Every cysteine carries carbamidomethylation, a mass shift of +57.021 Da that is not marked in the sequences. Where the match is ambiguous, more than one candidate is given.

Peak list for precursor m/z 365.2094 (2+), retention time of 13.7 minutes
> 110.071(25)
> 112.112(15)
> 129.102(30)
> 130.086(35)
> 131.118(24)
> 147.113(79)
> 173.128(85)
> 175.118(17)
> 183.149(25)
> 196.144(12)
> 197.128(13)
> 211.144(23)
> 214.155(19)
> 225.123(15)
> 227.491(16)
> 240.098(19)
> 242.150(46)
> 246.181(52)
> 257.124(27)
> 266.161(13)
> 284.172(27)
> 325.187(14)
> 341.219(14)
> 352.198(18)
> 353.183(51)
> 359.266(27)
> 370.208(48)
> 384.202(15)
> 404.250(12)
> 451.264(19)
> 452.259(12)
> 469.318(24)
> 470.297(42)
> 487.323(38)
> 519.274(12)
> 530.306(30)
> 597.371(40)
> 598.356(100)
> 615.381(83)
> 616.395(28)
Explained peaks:
a1 112.112
y1-H2O 129.102
y1-NH3 130.086
y1 147.113
a2 183.149
b2 211.144
y2 246.181
y4 404.250
y5 519.274
Leading candidate: (+26)-IADGTVK, fairly high, 85%
Mods: an acetaldehyde adduct on the N-terminus
Monoisotopic mass: 728.4069 Da
Error: -3.6 ppm
Explained intensity: 23%
Bonds covered: 4 of 6
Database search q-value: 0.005

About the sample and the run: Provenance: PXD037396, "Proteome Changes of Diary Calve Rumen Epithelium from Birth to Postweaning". Species sampled: Bos taurus. Recorded for this sample: strain: Holstein; material: rumen epithelium. The protease here was trypsin. Which instrument and fragmentation? Q Exactive HF and HCD.